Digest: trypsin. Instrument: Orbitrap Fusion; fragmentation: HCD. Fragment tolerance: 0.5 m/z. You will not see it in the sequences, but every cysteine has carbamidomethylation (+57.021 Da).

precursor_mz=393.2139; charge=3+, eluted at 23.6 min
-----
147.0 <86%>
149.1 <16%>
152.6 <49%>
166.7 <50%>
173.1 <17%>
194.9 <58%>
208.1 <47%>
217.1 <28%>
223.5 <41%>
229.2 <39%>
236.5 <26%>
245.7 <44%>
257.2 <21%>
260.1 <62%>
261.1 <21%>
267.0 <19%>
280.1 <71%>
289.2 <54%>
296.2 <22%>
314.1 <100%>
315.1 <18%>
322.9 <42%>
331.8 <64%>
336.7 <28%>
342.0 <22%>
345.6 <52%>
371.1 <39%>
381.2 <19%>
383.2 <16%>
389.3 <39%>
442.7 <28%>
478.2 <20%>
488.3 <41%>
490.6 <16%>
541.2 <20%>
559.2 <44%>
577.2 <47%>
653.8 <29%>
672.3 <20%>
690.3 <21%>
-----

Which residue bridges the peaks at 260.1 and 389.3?
The spacing comes out at 129.2. That corresponds to glutamate (E), residue mass 129.0.

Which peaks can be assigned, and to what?
- y1, 147.0
- y2, 260.1
- y3, 389.3
- y4, 488.3
- b2, 194.9
- b3++, 166.7
- b4++, 217.1
- b5++, 245.7
- b6, 577.2
- b6++, 289.2
- b7, 690.3
- b7++, 345.6
- b5-H2O++, 236.5
- b7-H2O, 672.3
- b7-H2O++, 336.7

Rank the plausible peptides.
{"HGHTGSIVELK": "90%"}

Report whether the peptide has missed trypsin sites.
No, none.

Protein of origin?
Amidinotransferase (HMPREF0389_01354, D6GTB6), residues 150 to 160.

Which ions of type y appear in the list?
y1, y2, y3 and y4.

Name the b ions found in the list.
b2, b3, b4, b5, b6 and b7.